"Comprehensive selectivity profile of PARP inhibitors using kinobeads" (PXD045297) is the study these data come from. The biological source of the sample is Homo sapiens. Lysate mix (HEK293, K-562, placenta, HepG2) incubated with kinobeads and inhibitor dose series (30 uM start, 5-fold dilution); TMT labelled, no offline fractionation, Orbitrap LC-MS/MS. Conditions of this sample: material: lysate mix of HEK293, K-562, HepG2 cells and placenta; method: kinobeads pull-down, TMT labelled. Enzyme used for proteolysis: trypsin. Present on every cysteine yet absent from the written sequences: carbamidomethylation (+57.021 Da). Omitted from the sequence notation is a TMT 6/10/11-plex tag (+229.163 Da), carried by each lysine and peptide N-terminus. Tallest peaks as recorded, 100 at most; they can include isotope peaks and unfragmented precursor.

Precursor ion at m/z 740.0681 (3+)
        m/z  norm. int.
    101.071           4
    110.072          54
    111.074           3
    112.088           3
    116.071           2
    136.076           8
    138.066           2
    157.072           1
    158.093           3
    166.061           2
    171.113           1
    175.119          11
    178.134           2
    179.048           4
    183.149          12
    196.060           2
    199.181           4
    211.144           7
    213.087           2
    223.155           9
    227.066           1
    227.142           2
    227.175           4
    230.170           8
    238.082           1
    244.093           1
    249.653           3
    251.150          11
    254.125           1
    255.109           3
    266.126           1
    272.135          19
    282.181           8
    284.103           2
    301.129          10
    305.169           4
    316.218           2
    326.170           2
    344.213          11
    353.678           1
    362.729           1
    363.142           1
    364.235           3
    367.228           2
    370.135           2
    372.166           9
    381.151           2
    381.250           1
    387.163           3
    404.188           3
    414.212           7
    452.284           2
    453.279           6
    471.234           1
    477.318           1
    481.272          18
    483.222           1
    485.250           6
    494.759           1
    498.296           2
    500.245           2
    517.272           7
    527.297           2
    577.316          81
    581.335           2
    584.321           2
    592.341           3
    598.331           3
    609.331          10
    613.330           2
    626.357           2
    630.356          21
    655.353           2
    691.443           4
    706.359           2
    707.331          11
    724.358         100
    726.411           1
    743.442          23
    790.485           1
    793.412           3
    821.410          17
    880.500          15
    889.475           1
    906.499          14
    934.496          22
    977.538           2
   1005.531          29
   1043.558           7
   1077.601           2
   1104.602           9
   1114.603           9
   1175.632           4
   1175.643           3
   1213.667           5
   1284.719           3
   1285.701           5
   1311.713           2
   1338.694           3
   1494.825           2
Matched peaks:
175.119,y1 +R
404.188,y3 +DN
517.272,y4 +I
630.356,y5 +I
743.442,y6 +L
880.500,y7 +H
1043.558,y8 +Y
1114.603,y9 +A
1213.667,y10 +V
344.213,b1 +N
481.272,b2 +H
609.331,b3 +Q
305.169,b3²⁺
724.358,b4 +D
821.410,b5 +P
934.496,b6 +L
1005.531,b7 +A
1104.602,b8 +V
1175.632,b9 +A
1338.694,b10 +Y
158.093,y1-NH3
272.135,y2-NH3
387.163,y3-NH3
500.245,y4-NH3
613.330,y5-NH3
726.411,y6-NH3
598.331,y10-H2O²⁺
707.331,b4-NH3
353.678,b4-H2O²⁺
494.759,b7-NH3²⁺
316.218,a1
453.279,a2
581.335,a3
793.412,a5
906.499,a6
977.538,a7
171.113,internal-AV
183.149,internal-PL-CO
199.181,internal-LI-CO
211.144,internal-PL
213.087,internal-DP
223.155,internal-HL-CO
227.175,internal-LI
244.093,internal-QD
251.150,internal-HL
266.126,internal-HQ
282.181,internal-PLA
301.129,internal-YH
326.170,internal-DPL
364.235,internal-HLI
372.166,internal-AYH
381.151,internal-HQD
381.250,internal-PLAV
414.212,internal-YHL
452.284,internal-PLAVA
471.234,internal-VAYH
477.318,internal-HLII
485.250,internal-AYHL
527.297,internal-YHLI
101.071,imm(Q)
110.072,imm(H)
112.088,imm(R-NH3)
136.076,imm(Y)
230.170,tag ion
111.074,imm(H)+i
Putative peptide: NHQDPLAVAYHLIIDNR (near certain)
Modifications: only the fixed ones; Elemental formula: C96[13C]4H157N28[15N]O28; Calculated monoisotopic mass: 2217.1857 Da; Mass error: -1.5 ppm; Matched intensity: 80%; Backbone bonds with an ion: 15 of 16; Protein match: 5'-AMP-activated protein kinase catalytic subunit alpha-1 (PRKAA1, Q13131); Species: Homo sapiens; Measured neutral mass: 2217.182 Da